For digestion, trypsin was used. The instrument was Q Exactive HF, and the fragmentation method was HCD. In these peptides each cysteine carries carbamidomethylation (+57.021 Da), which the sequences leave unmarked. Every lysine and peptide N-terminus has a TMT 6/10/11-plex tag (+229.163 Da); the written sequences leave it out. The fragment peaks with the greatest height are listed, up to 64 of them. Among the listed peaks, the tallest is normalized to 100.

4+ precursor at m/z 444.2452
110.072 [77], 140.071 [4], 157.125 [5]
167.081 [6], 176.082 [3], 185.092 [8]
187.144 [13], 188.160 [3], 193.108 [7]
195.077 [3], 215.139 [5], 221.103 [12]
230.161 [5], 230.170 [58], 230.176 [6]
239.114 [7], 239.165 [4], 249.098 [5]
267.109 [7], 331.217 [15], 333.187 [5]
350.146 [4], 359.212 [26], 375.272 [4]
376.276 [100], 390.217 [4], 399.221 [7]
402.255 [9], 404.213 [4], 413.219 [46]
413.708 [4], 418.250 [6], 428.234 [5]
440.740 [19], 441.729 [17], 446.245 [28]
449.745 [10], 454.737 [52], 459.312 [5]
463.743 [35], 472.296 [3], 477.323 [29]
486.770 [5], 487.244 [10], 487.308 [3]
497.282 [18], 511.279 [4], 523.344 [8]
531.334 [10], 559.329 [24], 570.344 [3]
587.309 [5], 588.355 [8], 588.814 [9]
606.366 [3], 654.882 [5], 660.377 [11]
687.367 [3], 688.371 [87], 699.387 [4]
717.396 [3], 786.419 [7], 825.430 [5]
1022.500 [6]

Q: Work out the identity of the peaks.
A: y1 (376.276); b4 (688.371); immonium H (110.072); whole tag (230.170); b6-H2O^2 (454.737); b5^2 (413.219); b6^2 (463.743); y2 (477.323); b2 (446.245); b1 (359.212); b3 (559.329); a1 (331.217); internal-TL-CO (187.144); internal-HT-H2O (221.103); a4 (660.377); a3 (531.334); y3-H2O (588.355); internal-HT (239.114); internal-EH (267.109); a2 (418.250); internal-EH-H2O (249.098); b5 (825.430); y2-H2O (459.312); b2-H2O (428.234); y2-H2O^2 (230.161); internal-TL (215.139); b5-H2O^2 (404.213); y2^2 (239.165); b7-H2O^2 (511.279); y3 (606.366); y4-H2O (717.396)

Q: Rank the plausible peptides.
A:
1) ESLEHTLEETK | 0.99

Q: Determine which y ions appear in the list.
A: y1, y2 and y3.

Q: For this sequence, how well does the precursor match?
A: The expected m/z is 444.2463, making the error -2.5 ppm.

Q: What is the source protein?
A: Keratin, type I cytoskeletal 20 (KRT20, P35900), residues 308 to 318.